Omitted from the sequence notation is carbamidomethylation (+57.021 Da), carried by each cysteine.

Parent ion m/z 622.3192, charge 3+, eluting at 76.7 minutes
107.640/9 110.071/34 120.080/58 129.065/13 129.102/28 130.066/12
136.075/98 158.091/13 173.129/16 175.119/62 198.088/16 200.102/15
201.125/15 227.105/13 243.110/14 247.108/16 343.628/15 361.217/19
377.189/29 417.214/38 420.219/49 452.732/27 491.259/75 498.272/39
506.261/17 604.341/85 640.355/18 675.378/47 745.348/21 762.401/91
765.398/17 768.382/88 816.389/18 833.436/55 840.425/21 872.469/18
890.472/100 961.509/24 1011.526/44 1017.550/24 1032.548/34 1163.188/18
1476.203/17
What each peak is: 175.119 -> y1 +R, 420.219 -> y4 +SAS, 491.259 -> y5 +A, 604.341 -> y6 +L, 675.378 -> y7 +A, 762.401 -> y8 +S, 833.436 -> y9 +A, 890.472 -> y10 +G, 961.509 -> y11 +A, 1032.548 -> y12 +A, 506.261 -> b4, 158.091 -> y1-NH3, 872.469 -> y10-H2O, 247.108 -> b2-H2O, 745.348 -> b7-NH3, 816.389 -> b8-NH3, 129.065 -> AG internal, 200.102 -> AAG internal, 136.075 -> immonium Y
Top hit: YTQLANAAAAGASALASASR - 90%
Modified residues: none
Molecular formula: C78H129N25O28
Bonds covered: 11 of 19
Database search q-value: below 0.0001
Protein match: Uncharacterized protein (TGME49_254300, S8FDG7)
Residues: 967-986
Organism: Toxoplasma gondii
Order not shown by the fragments: Y1-L4, A5-A8, S17-S19

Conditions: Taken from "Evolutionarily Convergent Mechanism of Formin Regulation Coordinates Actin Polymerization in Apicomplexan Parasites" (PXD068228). Origin (species): Toxoplasma gondii ME49. Sample details: strain: ME49; extract: in-gel tryptic digest. Cleavage enzyme: trypsin. Spectra were acquired on Orbitrap Eclipse.